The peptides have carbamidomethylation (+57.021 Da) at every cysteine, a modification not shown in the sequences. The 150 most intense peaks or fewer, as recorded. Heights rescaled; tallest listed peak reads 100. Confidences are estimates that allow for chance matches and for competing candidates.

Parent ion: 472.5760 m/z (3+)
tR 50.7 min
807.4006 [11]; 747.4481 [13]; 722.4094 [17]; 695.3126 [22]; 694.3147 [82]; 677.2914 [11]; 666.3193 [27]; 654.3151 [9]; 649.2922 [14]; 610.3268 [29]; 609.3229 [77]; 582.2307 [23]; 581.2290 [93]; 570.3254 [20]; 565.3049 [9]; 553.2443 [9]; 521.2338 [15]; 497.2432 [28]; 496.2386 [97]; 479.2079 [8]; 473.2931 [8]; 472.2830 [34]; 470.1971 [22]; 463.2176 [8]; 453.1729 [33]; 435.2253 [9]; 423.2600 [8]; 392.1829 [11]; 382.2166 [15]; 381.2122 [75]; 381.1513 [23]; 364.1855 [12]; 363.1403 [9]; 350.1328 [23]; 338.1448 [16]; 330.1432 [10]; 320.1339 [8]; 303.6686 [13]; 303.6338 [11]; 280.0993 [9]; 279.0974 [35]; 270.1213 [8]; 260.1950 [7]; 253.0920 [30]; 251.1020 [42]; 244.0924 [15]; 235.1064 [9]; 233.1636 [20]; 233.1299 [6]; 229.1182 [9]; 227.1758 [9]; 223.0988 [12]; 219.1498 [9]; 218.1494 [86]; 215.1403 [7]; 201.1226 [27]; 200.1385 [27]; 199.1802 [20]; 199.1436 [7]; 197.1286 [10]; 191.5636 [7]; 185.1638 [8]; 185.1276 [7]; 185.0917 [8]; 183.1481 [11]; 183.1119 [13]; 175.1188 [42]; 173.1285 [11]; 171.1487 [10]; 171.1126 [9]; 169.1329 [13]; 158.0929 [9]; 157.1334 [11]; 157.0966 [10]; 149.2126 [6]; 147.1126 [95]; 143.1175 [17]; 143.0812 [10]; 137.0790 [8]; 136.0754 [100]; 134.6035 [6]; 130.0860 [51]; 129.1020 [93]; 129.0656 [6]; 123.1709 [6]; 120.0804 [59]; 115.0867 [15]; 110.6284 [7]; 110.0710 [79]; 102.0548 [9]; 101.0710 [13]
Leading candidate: AEHDQLLLN[+0.9840]YAK
How sure: firm
Modifications: deamidation on N9 | Chemical formula: C63H98N16O21 | Error: -2.2 ppm | Matched intensity: 72% | Bond coverage: 9 of 11 | Protein: Lamin-B1 (LMNB1, P20700) | Organism: Homo sapiens | Measured neutral mass: 1414.706 Da | Residues whose order the peaks leave open: A1-H3
Fragment assignments:
147.11  y1
218.15  y2
381.21  y3
496.24  y4
609.32  y5
722.41  y6
338.14  b3
453.17  b4
581.23  b5
694.31  b6
807.40  b7
129.10  y1-H2O
130.09  y1-NH3
200.14  y2-H2O
201.12  y2-NH3
364.19  y3-NH3
479.21  y4-NH3
320.13  b3-H2O
677.29  b6-NH3
666.32  a6
199.18  internal LL-CO
227.18  internal LL
229.12  internal LN[+0.9840]
235.11  internal YA
244.09  internal DQ
251.10  internal N[+0.9840]Y-CO
253.09  internal HD
279.10  internal N[+0.9840]Y
350.13  internal N[+0.9840]YA
381.15  internal HDQ
392.18  internal LN[+0.9840]Y
463.22  internal LN[+0.9840]YA
101.07  imm(Q)
102.05  imm(E)
110.07  imm(H)
136.08  imm(Y)
137.08  imm(Y) 13C
280.10  internal N[+0.9840]Y 13C
382.22  y3 13C
497.24  y4 13C
582.23  b5 13C
610.33  y5 13C
695.31  b6 13C

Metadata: The study covers Caenorhabditis elegans and Homo sapiens. The proteins had been digested by trypsin. Spectra were recorded on Q Exactive HF using HCD fragmentation.